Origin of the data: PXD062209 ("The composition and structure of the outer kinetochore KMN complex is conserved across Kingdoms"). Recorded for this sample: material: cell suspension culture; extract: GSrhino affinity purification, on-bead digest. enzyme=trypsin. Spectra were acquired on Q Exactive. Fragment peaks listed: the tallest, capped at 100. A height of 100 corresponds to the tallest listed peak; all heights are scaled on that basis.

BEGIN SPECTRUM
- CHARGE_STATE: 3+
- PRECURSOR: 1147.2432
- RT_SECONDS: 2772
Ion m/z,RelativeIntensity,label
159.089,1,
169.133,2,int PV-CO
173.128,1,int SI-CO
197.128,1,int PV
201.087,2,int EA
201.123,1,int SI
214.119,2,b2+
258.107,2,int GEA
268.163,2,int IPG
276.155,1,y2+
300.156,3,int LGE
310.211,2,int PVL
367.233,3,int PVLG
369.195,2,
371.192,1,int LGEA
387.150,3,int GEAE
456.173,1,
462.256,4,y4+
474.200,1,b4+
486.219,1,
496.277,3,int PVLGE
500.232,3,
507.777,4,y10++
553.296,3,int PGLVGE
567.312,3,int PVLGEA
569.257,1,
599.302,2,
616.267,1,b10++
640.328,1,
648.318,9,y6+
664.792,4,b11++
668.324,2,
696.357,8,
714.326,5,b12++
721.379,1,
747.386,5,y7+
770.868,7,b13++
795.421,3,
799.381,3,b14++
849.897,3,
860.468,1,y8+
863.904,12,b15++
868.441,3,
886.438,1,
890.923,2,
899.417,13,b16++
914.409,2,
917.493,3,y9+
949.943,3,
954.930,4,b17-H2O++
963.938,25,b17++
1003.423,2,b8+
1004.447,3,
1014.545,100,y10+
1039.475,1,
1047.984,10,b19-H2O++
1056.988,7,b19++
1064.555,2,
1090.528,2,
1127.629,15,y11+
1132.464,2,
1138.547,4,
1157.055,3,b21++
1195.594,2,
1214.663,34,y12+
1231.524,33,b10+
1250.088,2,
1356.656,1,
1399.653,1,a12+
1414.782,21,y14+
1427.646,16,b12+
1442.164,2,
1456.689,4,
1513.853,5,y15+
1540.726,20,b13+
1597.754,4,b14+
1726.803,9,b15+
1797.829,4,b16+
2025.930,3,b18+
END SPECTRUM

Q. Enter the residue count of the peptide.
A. Residues: 32.

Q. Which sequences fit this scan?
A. VNMEEEDRVEPVLGEAEVSISIPGLVGESVEK [99%]